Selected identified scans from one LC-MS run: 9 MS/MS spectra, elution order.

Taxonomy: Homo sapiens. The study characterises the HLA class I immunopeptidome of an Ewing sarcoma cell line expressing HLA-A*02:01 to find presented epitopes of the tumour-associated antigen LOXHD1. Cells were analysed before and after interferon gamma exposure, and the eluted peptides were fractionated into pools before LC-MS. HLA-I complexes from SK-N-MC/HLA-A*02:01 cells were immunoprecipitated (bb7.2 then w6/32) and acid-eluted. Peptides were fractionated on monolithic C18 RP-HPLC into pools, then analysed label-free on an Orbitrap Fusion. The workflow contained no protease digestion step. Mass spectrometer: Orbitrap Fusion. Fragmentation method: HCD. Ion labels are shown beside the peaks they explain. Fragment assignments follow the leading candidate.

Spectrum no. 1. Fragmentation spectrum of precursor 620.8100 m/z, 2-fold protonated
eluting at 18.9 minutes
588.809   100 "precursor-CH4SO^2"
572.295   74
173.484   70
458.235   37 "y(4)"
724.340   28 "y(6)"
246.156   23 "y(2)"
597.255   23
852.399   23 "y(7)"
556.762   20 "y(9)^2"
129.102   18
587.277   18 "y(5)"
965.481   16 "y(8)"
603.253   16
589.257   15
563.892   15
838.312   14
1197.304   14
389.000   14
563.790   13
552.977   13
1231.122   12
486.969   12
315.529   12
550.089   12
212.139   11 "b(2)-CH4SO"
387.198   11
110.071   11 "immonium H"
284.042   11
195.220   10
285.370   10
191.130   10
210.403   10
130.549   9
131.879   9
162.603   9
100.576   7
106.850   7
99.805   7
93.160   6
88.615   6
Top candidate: KM[Oxidation]LQHEPDRA - 99%

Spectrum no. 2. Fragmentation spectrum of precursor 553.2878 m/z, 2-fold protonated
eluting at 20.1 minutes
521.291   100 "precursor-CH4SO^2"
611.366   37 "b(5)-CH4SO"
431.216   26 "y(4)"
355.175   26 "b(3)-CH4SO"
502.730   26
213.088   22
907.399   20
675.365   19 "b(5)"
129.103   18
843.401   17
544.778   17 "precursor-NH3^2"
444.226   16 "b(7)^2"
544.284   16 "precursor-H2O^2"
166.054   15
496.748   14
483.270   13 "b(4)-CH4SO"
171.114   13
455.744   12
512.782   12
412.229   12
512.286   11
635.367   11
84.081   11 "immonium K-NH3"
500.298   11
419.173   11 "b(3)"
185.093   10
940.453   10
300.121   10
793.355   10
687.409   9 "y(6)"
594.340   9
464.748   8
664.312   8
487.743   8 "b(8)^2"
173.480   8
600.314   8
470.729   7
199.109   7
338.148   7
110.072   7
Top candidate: RM[Oxidation]DKKPDSL - 99%

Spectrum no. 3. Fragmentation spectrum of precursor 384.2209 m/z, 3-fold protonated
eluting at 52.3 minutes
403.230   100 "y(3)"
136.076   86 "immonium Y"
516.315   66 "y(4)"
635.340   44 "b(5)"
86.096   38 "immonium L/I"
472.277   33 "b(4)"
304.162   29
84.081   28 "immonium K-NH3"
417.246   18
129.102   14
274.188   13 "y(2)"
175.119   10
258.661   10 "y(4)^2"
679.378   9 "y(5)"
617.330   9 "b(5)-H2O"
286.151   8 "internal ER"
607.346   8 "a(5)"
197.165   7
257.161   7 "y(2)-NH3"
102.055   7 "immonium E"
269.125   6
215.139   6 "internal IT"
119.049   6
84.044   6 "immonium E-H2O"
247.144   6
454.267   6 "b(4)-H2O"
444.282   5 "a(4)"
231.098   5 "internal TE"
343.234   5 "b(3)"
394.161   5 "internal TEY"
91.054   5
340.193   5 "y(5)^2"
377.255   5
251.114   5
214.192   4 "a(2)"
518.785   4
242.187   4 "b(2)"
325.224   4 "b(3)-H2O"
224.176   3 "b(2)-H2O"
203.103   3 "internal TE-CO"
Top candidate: KITEYLERV - 99%

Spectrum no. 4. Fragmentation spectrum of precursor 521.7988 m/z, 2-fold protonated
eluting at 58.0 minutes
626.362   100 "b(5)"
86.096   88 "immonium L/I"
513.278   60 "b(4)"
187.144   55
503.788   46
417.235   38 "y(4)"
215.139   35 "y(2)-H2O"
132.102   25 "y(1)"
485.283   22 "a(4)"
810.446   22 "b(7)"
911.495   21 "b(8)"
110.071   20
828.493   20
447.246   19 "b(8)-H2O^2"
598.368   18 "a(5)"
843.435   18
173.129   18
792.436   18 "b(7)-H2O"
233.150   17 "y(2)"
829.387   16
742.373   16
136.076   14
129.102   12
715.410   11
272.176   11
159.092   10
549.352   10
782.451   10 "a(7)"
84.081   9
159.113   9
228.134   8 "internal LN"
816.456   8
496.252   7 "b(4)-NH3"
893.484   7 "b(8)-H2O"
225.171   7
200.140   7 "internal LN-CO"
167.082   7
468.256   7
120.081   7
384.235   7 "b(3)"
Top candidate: RLNELPSTL - 99%

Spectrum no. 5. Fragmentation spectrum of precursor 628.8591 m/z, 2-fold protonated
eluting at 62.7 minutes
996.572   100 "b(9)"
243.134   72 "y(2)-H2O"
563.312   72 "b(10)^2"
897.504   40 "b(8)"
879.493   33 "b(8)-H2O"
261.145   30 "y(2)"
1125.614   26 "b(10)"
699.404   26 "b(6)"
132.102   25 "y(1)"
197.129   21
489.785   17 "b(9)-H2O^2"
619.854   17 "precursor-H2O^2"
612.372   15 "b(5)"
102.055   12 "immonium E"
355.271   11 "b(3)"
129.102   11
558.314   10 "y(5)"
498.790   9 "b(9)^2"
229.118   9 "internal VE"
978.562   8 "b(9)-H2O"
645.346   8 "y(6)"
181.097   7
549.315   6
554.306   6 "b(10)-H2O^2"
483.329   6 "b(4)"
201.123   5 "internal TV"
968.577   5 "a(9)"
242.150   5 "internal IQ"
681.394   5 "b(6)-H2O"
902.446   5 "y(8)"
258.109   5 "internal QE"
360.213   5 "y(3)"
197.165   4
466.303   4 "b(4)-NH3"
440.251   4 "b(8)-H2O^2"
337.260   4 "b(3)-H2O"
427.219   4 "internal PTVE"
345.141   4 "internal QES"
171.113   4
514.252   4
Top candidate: KLIQESPTVEL - 99%

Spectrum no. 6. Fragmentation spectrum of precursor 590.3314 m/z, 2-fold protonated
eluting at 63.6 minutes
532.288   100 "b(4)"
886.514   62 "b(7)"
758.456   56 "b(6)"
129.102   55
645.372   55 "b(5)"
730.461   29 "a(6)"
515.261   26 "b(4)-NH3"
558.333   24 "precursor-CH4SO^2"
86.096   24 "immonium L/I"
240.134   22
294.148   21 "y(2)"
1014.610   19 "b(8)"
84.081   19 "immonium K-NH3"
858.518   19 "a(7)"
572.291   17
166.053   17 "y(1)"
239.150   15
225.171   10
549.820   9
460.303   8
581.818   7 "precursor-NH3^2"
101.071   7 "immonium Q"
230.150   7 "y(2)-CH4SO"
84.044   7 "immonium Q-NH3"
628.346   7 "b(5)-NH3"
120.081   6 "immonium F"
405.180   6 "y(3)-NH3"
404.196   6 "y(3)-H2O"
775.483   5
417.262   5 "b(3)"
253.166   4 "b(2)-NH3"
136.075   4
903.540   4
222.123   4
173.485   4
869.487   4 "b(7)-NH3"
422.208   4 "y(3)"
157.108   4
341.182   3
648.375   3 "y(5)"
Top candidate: RLFDLIQKM[Oxidation] - 99%

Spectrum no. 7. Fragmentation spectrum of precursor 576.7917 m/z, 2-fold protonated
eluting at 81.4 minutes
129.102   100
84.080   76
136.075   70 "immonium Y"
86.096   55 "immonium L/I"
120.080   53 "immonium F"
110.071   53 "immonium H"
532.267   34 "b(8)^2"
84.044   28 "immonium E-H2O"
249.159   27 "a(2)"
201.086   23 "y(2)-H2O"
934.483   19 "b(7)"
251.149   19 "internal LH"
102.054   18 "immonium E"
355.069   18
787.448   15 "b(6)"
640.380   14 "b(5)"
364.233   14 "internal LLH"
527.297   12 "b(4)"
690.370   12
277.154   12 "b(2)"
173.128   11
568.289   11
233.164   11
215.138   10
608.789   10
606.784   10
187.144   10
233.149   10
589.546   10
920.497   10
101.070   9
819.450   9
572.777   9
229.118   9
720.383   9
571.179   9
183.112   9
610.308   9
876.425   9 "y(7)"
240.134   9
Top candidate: YLLHIFM[Oxidation]EA - 99%

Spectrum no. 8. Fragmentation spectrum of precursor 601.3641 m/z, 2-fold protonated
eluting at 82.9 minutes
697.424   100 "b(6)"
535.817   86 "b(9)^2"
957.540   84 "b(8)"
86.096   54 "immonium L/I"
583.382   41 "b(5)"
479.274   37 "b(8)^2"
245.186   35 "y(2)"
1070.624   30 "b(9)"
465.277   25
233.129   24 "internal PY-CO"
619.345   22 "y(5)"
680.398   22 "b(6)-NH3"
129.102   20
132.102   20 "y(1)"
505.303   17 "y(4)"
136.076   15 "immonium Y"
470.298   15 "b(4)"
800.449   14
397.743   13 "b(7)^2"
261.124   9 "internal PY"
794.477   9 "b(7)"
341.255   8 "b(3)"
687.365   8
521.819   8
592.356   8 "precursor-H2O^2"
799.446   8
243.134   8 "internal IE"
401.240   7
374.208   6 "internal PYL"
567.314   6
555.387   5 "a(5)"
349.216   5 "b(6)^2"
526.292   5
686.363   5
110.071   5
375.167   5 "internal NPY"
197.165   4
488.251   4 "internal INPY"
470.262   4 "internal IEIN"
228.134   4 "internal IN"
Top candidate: KVIEINPYLL - 99%

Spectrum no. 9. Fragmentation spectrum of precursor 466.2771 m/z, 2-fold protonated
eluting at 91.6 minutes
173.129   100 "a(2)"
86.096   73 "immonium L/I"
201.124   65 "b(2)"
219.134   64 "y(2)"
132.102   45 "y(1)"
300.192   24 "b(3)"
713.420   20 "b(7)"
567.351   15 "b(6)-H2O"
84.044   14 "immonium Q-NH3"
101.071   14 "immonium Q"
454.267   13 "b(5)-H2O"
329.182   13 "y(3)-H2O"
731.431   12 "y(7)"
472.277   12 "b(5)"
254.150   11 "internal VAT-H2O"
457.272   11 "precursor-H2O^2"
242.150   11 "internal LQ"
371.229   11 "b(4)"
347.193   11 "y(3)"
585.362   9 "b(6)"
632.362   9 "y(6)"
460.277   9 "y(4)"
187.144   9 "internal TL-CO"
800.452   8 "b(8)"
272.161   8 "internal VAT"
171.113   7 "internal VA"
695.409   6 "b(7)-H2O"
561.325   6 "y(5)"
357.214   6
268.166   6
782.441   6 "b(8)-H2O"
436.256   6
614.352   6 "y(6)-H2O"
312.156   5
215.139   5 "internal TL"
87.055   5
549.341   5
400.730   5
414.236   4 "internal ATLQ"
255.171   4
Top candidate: SLVATLQSL - 99%